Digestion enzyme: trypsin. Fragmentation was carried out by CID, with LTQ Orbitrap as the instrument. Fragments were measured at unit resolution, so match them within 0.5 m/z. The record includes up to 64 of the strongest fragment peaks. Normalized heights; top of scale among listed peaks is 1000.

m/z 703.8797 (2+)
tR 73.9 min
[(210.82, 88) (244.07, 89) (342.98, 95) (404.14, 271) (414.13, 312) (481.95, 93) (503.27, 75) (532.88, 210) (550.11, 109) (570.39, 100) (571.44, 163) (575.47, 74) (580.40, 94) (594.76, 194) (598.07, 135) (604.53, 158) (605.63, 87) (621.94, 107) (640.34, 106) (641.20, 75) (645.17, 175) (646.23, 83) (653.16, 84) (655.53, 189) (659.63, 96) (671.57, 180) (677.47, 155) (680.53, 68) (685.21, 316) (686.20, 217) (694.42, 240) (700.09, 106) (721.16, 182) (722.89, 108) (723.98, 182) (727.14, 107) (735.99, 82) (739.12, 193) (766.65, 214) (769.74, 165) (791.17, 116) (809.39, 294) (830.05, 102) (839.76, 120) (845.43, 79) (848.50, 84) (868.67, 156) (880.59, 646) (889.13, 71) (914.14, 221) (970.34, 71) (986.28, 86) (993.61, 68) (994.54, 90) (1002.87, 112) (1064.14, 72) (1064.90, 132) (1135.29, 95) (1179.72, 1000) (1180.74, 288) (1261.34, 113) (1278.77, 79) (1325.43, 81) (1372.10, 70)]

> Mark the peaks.
404.14 -> y3 +EKK | 809.39 -> y6 +YIE | 880.59 -> y7 +A | 993.61 -> y8 +I | 532.88 -> y9²⁺ +A | 1179.72 -> y10 +D | 342.98 -> b3 +VQD | 414.13 -> b4 +A | 598.07 -> b6 +IA | 1180.74 -> y10 iso1

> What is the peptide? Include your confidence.
- VQDAIAYIEEKK (99%)

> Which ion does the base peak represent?
Peak at m/z 1179.72, assigned y10: the last 10 residues (DAIAYIEEKK), charge 1+.

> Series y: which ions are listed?
y3, y6, y7, y8, y9 and y10.